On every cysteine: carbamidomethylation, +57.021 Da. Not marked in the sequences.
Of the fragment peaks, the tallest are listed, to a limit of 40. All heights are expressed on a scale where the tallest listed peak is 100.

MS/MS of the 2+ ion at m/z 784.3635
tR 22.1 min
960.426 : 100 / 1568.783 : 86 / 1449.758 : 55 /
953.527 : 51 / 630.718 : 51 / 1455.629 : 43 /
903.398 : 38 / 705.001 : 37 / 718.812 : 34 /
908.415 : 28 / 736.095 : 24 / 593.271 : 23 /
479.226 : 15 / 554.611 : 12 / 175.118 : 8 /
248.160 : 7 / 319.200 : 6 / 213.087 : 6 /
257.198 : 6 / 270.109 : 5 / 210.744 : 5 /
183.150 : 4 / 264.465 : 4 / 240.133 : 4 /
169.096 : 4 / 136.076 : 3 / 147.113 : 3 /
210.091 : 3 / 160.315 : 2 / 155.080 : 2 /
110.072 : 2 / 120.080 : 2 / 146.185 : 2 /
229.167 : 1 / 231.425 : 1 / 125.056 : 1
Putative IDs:
1) IPDGPQGGGFYCATK (0.99)
Mods: only the fixed ones
Chemical formula: C69H102N18O22S
Theoretical neutral mass: 1566.7137 Da
Mass error: -0.8 ppm
Matched intensity: 40%
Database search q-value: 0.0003
Protein: Guanylate kinase 1 (CHLRE_09g394102v5, A0A2K3DEF1)
Residues: 488-502
Taxon: Chlamydomonas reinhardtii
Observed mass: 1566.712 Da
Stretches of unproven order: I1-G4, P5-Q6, G8-Y11
Annotated peaks: 120.080 is immonium F; 136.076 is immonium Y; 147.113 is y1; 183.150 is a2; 248.160 is y2; 270.109 is internal PDG; 319.200 is y3; 479.226 is y4; 593.271 is y11++; 718.812 is y14-H2O++; 903.398 is y8; 908.415 is b10-H2O; 960.426 is y9

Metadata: The sample is from Chlamydomonas reinhardtii. The sample: material: cells, membrane-enriched pellet; treatment: control (UV-B blocked); time: 16 h; medium: High Salt Medium. Protease used: trypsin. Source instrument: Q Exactive HF.